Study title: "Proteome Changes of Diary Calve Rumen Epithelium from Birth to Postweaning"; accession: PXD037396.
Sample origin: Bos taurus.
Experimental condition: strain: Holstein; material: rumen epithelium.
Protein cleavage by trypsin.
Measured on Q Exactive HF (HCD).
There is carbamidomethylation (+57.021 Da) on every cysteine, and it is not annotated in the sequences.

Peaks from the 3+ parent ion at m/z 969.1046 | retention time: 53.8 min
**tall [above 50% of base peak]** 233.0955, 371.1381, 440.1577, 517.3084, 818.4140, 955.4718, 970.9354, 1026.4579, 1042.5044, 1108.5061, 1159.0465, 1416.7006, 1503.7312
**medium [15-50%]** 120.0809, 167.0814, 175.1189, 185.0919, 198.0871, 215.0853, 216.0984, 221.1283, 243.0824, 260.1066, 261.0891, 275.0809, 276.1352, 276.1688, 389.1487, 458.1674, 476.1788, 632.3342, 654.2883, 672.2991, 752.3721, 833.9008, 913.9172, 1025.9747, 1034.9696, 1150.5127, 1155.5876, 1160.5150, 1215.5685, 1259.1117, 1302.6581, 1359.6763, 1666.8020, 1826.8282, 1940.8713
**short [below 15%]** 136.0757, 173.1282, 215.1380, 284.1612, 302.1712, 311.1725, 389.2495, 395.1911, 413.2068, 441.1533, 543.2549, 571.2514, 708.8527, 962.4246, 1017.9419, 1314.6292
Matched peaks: 175.12 -> y1+, 276.17 -> y2+, 389.25 -> y3+, 517.31 -> y4+, 632.33 -> y5+, 818.41 -> y6+, 955.47 -> y7+, 1042.50 -> y8+, 1155.59 -> y9+, 1302.66 -> y10+, 1359.68 -> y11+, 1416.70 -> y12+, 708.85 -> y12++, 1503.73 -> y13+, 752.37 -> y13++, 1666.80 -> y14+, 833.90 -> y14++, 1826.83 -> y15+, 913.92 -> y15++, 1940.87 -> y16+, 970.94 -> y16++, 1034.97 -> y17++, 1108.51 -> y18++, 1215.57 -> y20++, 261.09 -> b2+, 389.15 -> b3+, 476.18 -> b4+, 962.42 -> y16-NH3++, 1026.46 -> y17-NH3++, 1150.51 -> y19-NH3++, 243.08 -> b2-H2O+, 371.14 -> b3-H2O+, 458.17 -> b4-H2O+, 571.25 -> b5-H2O+, 672.30 -> b6-H2O+, 233.10 -> a2+, 198.09 -> int QS-H2O, 215.14 -> int LT, 216.10 -> int QS, 260.11 -> int MQ, 275.08 -> int NC, 276.14 -> int FQ, 284.16 -> int SLT-H2O, 302.17 -> int SLT, 543.25 -> int WDQL, 120.08 -> imm. F, 136.08 -> imm. Y
Call: EMQSLTFQNCYSGGFLSHWDQLTR (confident)
Molecular formula: C127H185N35O40S2; Measured neutral mass: 2904.292 Da